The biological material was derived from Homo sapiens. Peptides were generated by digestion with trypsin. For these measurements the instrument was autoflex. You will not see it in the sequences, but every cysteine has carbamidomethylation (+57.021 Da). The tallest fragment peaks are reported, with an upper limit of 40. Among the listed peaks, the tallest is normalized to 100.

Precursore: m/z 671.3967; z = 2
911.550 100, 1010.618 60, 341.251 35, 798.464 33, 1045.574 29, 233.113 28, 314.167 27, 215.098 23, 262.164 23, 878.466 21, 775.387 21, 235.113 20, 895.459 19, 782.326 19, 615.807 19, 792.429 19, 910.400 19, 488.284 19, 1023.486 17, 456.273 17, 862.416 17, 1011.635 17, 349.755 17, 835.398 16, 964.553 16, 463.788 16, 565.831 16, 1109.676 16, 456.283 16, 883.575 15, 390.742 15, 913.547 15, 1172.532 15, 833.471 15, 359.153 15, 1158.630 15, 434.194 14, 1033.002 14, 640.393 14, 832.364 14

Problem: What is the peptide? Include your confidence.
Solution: KLVEGLSALVVDV, 99%

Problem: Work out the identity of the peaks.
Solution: 215.098 = y2-H2O | 233.113 = y2 | 314.167 = y3-H2O | 341.251 = b3 | 456.283 = b9++ | 640.393 = b6 | 798.464 = b8 | 911.550 = b9 | 1010.618 = b10 | 1109.676 = b11

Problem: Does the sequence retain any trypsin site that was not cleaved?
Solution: Missed sites: 1, after K1.

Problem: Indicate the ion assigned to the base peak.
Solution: That's b9 at m/z 911.550, in other words the first 9 residues (KLVEGLSAL), charge 1+.

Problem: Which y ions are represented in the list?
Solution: y2.